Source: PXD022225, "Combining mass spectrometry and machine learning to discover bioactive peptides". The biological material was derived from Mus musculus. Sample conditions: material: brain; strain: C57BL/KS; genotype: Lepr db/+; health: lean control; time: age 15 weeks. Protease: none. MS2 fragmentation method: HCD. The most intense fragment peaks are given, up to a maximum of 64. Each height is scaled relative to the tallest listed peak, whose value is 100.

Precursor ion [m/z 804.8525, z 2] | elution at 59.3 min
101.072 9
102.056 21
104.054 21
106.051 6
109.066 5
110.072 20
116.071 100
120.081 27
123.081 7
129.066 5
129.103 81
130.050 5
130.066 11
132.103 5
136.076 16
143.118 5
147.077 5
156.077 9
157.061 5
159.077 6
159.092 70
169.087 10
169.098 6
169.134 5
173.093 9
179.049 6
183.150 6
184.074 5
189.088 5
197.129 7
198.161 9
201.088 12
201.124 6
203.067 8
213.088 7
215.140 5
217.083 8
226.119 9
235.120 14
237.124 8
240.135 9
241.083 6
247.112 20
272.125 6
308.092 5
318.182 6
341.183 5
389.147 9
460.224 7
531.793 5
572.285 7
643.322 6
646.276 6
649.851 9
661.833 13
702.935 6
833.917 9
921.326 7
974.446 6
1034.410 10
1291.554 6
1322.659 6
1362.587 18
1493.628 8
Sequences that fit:
#1 SDWSDSDQIKEAMP - 0.99
PTMs: none
Monoisotopic mass: 1607.6774 Da
Precursor error: +8.1 ppm
Matched intensity: 41%
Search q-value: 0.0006
Protein match: Protachykinin-1 (Tac1, P41539)
Protein positions: 32-45
Species: Mus musculus
Precursor neutral mass: 1607.690 Da
Marked peaks:
101.072 9 imm. Q
102.056 21 imm. E
104.054 21 imm. M
106.051 6 none
109.066 5 none
110.072 20 none
116.071 100 y1
120.081 27 none
123.081 7 none
129.066 5 none
129.103 81 none
130.050 5 none
130.066 11 none
132.103 5 none
136.076 16 none
143.118 5 none
147.077 5 none
156.077 9 none
157.061 5 none
159.077 6 none
159.092 70 imm. W
169.087 10 none
169.098 6 none
169.134 5 none
173.093 9 none
179.049 6 none
183.150 6 none
184.074 5 none
189.088 5 none
197.129 7 none
198.161 9 none
201.088 12 none
201.124 6 none
203.067 8 b2
213.088 7 none
215.140 5 none
217.083 8 none
226.119 9 none
235.120 14 none
237.124 8 none
240.135 9 none
241.083 6 none
247.112 20 y2
272.125 6 none
308.092 5 none
318.182 6 none
341.183 5 none
389.147 9 b3
460.224 7 int KEAM
531.793 5 none
572.285 7 none
643.322 6 none
646.276 6 b11++
649.851 9 none
661.833 13 none
702.935 6 none
833.917 9 none
921.326 7 b8
974.446 6 none
1034.410 10 b9
1291.554 6 b11
1322.659 6 none
1362.587 18 b12
1493.628 8 b13